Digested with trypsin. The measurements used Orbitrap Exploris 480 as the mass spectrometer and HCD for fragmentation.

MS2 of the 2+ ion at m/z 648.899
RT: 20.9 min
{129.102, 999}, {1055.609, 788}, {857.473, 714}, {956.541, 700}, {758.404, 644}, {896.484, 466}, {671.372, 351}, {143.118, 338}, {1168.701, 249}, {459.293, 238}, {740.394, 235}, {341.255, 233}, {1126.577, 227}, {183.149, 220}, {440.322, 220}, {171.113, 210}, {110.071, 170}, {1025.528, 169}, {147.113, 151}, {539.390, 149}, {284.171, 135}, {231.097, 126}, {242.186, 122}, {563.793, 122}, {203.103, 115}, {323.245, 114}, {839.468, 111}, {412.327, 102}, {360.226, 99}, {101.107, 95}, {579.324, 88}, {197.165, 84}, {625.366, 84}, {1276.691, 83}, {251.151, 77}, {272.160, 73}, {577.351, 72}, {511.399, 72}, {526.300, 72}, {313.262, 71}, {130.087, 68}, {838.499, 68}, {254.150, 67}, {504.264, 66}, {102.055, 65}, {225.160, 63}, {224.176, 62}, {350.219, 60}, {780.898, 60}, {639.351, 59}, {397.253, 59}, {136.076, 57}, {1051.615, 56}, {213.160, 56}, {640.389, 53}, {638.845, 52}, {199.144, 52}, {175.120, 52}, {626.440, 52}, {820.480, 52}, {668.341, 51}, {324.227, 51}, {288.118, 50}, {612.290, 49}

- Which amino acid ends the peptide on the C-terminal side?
  K, lysine.

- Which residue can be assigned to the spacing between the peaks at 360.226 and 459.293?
  The gap amounts to 99.067; the matching residue is valine (V) at residue mass 99.068.

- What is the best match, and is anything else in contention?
  KLVVVSPDVGGVK
Confidence: very high

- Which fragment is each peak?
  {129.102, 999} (y1-H2O), {1055.609, 788} (y11), {857.473, 714} (y9), {956.541, 700} (y10), {758.404, 644} (y8), {896.484, 466} (?), {671.372, 351} (y7), {143.118, 338} (?), {1168.701, 249} (y12), {459.293, 238} (y5), {740.394, 235} (y8-H2O), {341.255, 233} (b3), {1126.577, 227} (?), {183.149, 220} (?), {440.322, 220} (b4), {171.113, 210} (?), {110.071, 170} (?), {1025.528, 169} (?), {147.113, 151} (y1), {539.390, 149} (b5), {284.171, 135} (?), {231.097, 126} (?), {242.186, 122} (b2), {563.793, 122} (?), {203.103, 115} (?), {323.245, 114} (b3-H2O), {839.468, 111} (y9-H2O), {412.327, 102} (a4), {360.226, 99} (y4), {101.107, 95} (a1), {579.324, 88} (?), {197.165, 84} (?), {625.366, 84} (?), {1276.691, 83} (?), {251.151, 77} (?), {272.160, 73} (?), {577.351, 72} (?), {511.399, 72} (a5), {526.300, 72} (?), {313.262, 71} (a3), {130.087, 68} (y1-NH3), {838.499, 68} (b8), {254.150, 67} (?), {504.264, 66} (?), {102.055, 65} (?), {225.160, 63} (b2-NH3), {224.176, 62} (b2-H2O), {350.219, 60} (?), {780.898, 60} (?), {639.351, 59} (?), {397.253, 59} (?), {136.076, 57} (?), {1051.615, 56} (b11), {213.160, 56} (internal LV), {640.389, 53} (parent-NH3^2+), {638.845, 52} (?), {199.144, 52} (internal VV), {175.120, 52} (?), {626.440, 52} (?), {820.480, 52} (?), {668.341, 51} (?), {324.227, 51} (b3-NH3), {288.118, 50} (?), {612.290, 49} (?)
Looks chimeric with: GITEGVDVELHK/2 at m/z 648.85, with b2 171.113, b3 272.160, y2 284.171, y3 397.253, y4 526.300, y5 625.366, y8 896.484, y9 1025.528, y10 1126.577